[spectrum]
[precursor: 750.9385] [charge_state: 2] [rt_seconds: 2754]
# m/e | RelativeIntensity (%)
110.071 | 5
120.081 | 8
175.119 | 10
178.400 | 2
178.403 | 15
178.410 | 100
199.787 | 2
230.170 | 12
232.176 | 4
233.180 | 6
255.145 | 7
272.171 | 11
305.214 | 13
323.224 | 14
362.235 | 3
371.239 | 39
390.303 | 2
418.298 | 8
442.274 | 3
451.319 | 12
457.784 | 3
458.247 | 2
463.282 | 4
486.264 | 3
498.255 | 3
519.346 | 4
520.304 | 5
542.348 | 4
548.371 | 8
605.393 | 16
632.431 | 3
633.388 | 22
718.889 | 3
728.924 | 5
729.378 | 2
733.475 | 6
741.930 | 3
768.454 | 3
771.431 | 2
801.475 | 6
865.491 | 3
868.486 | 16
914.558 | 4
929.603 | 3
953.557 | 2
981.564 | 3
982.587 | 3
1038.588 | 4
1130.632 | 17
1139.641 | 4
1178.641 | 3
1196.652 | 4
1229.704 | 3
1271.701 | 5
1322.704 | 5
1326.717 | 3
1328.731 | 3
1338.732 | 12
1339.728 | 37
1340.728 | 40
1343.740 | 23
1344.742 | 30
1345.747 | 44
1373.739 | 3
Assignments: {"y1": 175.119, "y2-NH3": 255.145, "y2": 272.171, "cleaved tag": 305.214, "b1": 362.235, "y3": 371.239, "b2": 463.282, "y4": 486.264, "int(PAITD)": 498.255, "b3": 520.304, "a4": 605.393, "b4": 633.388, "parent-H2O^2": 741.930, "y7": 771.431, "b6": 801.475, "y8": 868.486, "b7": 914.558, "y9": 981.564, "y10": 1038.588, "b9": 1130.632, "y11": 1139.641, "b10": 1229.704}
Best hit: [TMTpro]-GTGLPAITDVPR, 99%
Modifications: a TMTpro tag on the N-terminus | Chemical formula: C60[13C]7H114N16[15N]2O20 | Calculated monoisotopic mass: 1499.8632 Da | Precursor error: -0.5 ppm | Share of listed intensity explained: 30% | Backbone bonds with an ion: 11 of 11 | Precursor neutral mass: 1499.862 Da

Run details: Derived from Homo sapiens. Experimental condition: strain: HCT116; material: cell lysate; extract: soluble fraction after 48-58 °C heat gradient; multiplexed treatments: water control, O-acetyl-ADP-ribose, ADP-ribose, nicotinamide, NAD, AMP (1 mM each). Digestion enzyme: trypsin. Instrument: Orbitrap Fusion Lumos, HCD.